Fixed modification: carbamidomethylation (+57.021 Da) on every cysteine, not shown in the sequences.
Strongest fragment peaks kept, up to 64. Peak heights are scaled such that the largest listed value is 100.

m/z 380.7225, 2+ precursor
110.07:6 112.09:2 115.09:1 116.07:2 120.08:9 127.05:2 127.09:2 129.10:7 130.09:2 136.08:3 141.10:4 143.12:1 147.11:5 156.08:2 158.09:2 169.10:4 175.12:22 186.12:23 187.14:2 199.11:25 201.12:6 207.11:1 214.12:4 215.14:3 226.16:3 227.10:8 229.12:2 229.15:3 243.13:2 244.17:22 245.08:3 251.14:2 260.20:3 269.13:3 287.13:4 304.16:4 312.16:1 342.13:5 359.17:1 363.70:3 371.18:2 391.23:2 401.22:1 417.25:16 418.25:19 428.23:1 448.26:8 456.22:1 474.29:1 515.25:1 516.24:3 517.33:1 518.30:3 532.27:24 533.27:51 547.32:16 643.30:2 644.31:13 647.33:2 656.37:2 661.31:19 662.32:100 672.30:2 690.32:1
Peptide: NVVGFPK
Certainty: fairly confident
Runners-up: none
PTMs: none; Theoretical neutral mass: 759.4279 Da; Precursor error: +3.3 ppm; Bonds covered: 5 of 6; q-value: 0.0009; Source protein: Dimethylglycine dehydrogenase, mitochondrial (dmgdh, A0AC58IBU5); Organism: Danio rerio; Measured neutral mass: 759.430 Da; Order taken from the database: N1-V2
Peak identities:
120.08: F immonium
129.10: y1-H2O
130.09: y1-NH3
147.11: y1
186.12: a2
214.12: b2
226.16: y2-H2O
244.17: y2
391.23: y3
448.26: y4
547.32: y5

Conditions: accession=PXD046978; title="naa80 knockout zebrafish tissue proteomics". This one is from Danio rerio. The sample: material: gut; genotype: wild type. The proteins had been digested by trypsin. MS instrument: Orbitrap Exploris 480 | fragmentation: HCD.